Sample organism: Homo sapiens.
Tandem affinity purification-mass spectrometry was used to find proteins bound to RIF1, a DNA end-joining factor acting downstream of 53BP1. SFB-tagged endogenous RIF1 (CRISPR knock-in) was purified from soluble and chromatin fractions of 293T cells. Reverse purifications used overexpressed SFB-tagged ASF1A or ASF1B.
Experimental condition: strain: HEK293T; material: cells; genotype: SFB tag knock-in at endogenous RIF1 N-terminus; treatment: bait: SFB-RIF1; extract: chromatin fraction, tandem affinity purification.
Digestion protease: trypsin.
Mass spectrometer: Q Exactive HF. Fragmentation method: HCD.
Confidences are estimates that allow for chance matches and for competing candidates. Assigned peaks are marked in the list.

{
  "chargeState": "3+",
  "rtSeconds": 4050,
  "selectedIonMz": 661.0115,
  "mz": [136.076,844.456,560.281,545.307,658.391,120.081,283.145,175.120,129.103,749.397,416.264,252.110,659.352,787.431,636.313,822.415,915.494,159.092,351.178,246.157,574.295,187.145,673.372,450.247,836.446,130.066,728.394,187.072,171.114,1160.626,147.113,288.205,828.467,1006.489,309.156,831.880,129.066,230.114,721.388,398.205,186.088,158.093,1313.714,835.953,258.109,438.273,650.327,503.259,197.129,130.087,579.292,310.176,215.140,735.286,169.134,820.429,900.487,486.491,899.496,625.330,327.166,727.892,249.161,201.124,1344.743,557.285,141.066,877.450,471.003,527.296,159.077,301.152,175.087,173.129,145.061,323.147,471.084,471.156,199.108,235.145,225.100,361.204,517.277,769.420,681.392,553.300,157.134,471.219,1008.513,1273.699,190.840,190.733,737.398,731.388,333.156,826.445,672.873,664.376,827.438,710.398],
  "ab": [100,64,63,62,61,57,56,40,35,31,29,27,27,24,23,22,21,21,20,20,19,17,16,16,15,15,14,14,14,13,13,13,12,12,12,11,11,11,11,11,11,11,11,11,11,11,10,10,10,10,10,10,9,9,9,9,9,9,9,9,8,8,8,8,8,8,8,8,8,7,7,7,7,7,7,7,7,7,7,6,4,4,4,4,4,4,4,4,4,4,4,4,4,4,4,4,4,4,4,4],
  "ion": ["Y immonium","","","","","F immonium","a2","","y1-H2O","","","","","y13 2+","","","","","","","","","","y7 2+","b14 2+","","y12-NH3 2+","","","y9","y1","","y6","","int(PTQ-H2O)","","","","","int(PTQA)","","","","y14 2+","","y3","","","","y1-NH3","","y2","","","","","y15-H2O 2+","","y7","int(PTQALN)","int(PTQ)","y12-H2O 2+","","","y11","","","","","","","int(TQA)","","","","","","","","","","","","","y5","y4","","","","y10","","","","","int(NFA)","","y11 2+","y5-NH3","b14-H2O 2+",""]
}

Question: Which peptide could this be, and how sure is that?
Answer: YFPTQALNFAFKDKYK
Confidence: 99%

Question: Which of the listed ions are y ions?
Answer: y1, y2, y3, y4, y5, y6, y7, y9, y10, y11, y13 and y14.

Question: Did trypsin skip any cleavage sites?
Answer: Missed cleavages: 2; C-terminal to K12 and K14.

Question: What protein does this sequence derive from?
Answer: ADP/ATP translocase 1 (SLC25A4, P12235), residues 81 to 96 (not unique: other genes encoding it, 3).

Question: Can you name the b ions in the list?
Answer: b14.